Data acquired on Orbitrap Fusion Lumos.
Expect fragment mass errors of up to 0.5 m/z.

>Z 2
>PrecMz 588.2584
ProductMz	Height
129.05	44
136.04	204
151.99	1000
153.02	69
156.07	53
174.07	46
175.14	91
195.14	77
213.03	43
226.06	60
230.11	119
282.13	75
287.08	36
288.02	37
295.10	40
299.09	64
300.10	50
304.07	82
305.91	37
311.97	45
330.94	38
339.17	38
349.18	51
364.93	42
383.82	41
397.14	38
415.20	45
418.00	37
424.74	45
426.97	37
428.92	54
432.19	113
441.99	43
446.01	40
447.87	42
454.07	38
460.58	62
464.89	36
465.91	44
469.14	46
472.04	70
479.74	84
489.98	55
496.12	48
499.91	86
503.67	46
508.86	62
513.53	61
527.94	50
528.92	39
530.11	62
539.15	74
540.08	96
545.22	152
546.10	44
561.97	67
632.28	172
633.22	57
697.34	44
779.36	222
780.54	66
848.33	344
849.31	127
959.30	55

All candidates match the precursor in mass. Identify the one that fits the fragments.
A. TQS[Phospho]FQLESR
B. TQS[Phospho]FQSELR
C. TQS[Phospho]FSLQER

Select C (TQS[Phospho]FSLQER).

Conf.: high
Identified fragments: y7-H3PO4 848.33 | y6 779.36 | y5 632.28 | y4 545.22 | y7-H3PO4 isotope 849.31 | b2 230.11 | y3 432.19 | y1 175.14 | y2 304.07 | y6 isotope 780.54 | b3-H3PO4 299.09 | y5 isotope 633.22 | y3-NH3 415.20 | y4 isotope 546.10 | b2-NH3 213.03 | b3 397.14 | y2-NH3 287.08